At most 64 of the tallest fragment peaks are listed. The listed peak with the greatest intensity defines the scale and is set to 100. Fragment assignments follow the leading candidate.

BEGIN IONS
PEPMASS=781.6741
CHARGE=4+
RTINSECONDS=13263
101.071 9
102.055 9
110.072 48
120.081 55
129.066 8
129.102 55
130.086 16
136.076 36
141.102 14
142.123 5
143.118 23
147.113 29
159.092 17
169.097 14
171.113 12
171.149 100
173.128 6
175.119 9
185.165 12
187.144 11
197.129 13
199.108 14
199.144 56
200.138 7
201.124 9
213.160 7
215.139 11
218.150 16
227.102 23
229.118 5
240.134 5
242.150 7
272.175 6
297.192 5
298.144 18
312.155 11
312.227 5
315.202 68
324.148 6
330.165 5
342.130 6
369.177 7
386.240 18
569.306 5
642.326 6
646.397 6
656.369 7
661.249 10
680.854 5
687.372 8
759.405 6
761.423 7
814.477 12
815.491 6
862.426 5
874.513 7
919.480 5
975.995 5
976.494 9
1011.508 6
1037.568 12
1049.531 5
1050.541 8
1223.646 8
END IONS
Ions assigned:
| m/z | ion |
|---|---|
| 147.113 | y1+ +K |
| 218.150 | y2+ +A |
| 315.202 | y3+ +P |
| 386.240 | y4+ +A |
| 646.397 | y6+ +FL |
| 761.423 | y7+ +D |
| 874.513 | y8+ +L |
| 1037.568 | y9+ +Y |
| 1223.646 | y10+ +W |
| 680.854 | y11++ +H |
| 919.480 | y16++ |
| 199.144 | b2+ +VV |
| 312.227 | b3+ +L |
| 129.102 | y1-H2O+ |
| 130.086 | y1-NH3+ |
| 200.138 | y2-H2O+ |
| 201.124 | y2-NH3+ |
| 297.192 | y3-H2O+ |
| 171.149 | a2+ |
| 141.102 | internal-AP-CO |
| 143.118 | internal-GI-CO |
| 169.097 | internal-AP |
| 171.113 | internal-GI |
| 185.165 | internal-VL-CO |
| 187.144 | internal-LT-CO |
| 197.129 | internal-LT-H2O |
| 199.108 | internal-PE-CO |
| 213.160 | internal-VL |
| 215.139 | internal-LT |
| 227.102 | internal-PE |
| 229.118 | internal-LD |
| 240.134 | internal-APA |
| 242.150 | internal-GIA |
| 312.155 | internal-LTD-H2O |
| 324.148 | internal-HW |
| 330.165 | internal-LTD |
| 342.130 | internal-DPE |
| 369.177 | internal-PEAA |
| 102.055 | E immonium |
| 110.072 | H immonium |
| 120.081 | F immonium |
| 136.076 | Y immonium |
| 159.092 | W immonium |
Best hit: VVLTDPEAAKYVHGIAVHWYLDFLAPAK
Estimated confidence: 99%
Modified residues: none; Formula: C150H223N35O38; Calculated monoisotopic mass: 3122.6593 Da; Precursor error: +2.5 ppm; Protein: Lysosomal acid glucosylceramidase (GBA1, P04062); Residues: 333-360

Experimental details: Organism of origin: Homo sapiens. Proteome study of primary human endothelial cells and fibroblasts activated with interleukin 1-beta, fractionated into secreted, cytoplasmic and nuclear proteins to define cell type-specific inflammatory signatures. This dataset holds the cytoplasmic fraction of stimulated dermal fibroblasts only. Sample details: material: primary fibroblasts; treatment: interleukin 1-beta; extract: cytoplasmic fraction; method: Q Exactive, data-dependent, label-free. The peptides result from digestion with trypsin. The spectra were recorded with HCD fragmentation.